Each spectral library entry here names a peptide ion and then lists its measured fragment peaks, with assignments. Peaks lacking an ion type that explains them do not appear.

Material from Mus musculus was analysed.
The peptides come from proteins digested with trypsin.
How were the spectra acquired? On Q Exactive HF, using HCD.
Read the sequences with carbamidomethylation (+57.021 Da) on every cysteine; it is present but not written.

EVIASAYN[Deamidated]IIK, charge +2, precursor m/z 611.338
129.102 57 y1-H2O
130.086 25 y1-NH3
136.076 65 immonium Y
147.113 39 y1
201.123 100 a2
211.108 11 b2-H2O
229.118 53 b2
260.196 19 y2
324.191 10 b3-H2O
342.201 5 b3
393.177 10 internal ASAY
488.310 17 y4
651.367 12 y5
722.403 10 y6
809.443 28 y7
862.454 8 y8-H2O
880.477 29 y8
993.558 12 y9
Confidence: 95%

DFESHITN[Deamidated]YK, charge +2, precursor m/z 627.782
120.081 64 immonium F
129.102 92 y1-H2O
130.086 54 y1-NH3
136.075 65 immonium Y
147.112 72 y1
197.104 6 internal SH-CO
223.155 8 internal HI-CO
225.097 25 internal SH
235.107 100 a2
251.149 15 internal HI
263.102 22 b2
292.164 8 y2-H2O
310.175 77 y2
336.130 8 internal ESH-H2O
338.182 13 internal SHI
352.197 9 internal HIT
354.140 9 internal ESH
392.144 6 b3
425.202 12 y3
467.223 16 internal ESHI
526.249 19 y4
588.240 17 a5
598.220 11 b5-H2O
616.234 23 b5
639.336 10 y5
729.320 11 b6
776.391 5 y6
863.423 8 y7
927.387 6 b8-H2O
945.388 10 b8
992.460 6 y8
Confidence: 99%

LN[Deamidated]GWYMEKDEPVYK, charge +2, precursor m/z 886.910
129.102 57 y1-H2O
130.086 30 y1-NH3
136.075 71 immonium Y
147.112 59 y1
159.091 65 immonium W
169.132 14 internal PV-CO
197.129 17 internal PV
235.144 10 internal VY-CO
244.107 15 internal GW
258.144 11 a3
263.138 5 internal VY
286.140 9 b3
292.164 12 y2-H2O
310.175 100 y2
322.152 5 internal WY-CO
350.150 9 internal WY
359.133 40 internal N[Deamidated]GW
373.171 5 internal EKD
407.172 9 internal GWY
444.223 42 a4
472.219 10 b4
506.297 67 y4
522.195 17 internal N[Deamidated]GWY
651.302 12 y10²⁺
750.367 19 y6
772.855 15 y12²⁺
830.369 22 y13²⁺
878.461 23 y7
1007.503 28 y8
1138.536 55 y9
1267.533 18 b10
1301.604 39 y10
1463.646 7 b12
Confidence: 99%

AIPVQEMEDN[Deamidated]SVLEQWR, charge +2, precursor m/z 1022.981
157.133 12 a2
159.092 13 immonium W
175.118 100 y1
185.127 10 b2
282.181 11 b3
325.186 67 internal PVQ
357.177 9 internal VQE
361.196 21 y2
454.228 52 internal PVQE
489.255 34 y3
585.268 11 internal PVQEM
618.297 35 y4
731.375 28 y5
830.450 23 y6
917.480 87 y7
1014.462 12 p-NH3²⁺
1032.500 64 y8
1147.527 54 y9
1276.582 47 y10
1407.609 50 y11
1536.661 41 y12
1647.689 24 y13-NH3
1664.697 23 y13
Confidence: 99%

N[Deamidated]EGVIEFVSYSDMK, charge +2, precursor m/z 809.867
120.081 75 immonium F
129.102 61 y1-H2O
130.086 22 y1-NH3
136.075 67 immonium Y
147.112 42 y1
187.071 21 internal EG
215.138 25 internal IE-CO
217.081 40 a2
243.133 32 internal IE
245.075 79 b2
277.118 7 internal EF
278.152 29 y2
284.086 6 b3-H2O
302.097 100 b3
373.169 53 a4
390.201 13 internal IEF
401.164 29 b4
480.210 37 y4
643.271 21 y5
730.302 45 y6
829.372 12 y7
976.437 40 y8
1105.493 38 y9
1218.573 39 y10
Confidence: 98%

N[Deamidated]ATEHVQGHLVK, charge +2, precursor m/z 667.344
129.102 100 y1-H2O
130.086 31 y1-NH3
147.112 49 y1
159.076 7 a2
187.070 7 b2
246.180 21 y2
270.108 5 b3-H2O
459.267 5 y8²⁺
488.217 21 b9²⁺
544.762 5 b10²⁺
553.348 5 y5
554.220 6 b5
653.292 6 b6
664.369 4 y6-NH3
681.406 6 y6
780.475 13 y7
838.370 4 b8
917.535 4 y8
975.428 12 b9
Confidence: 99%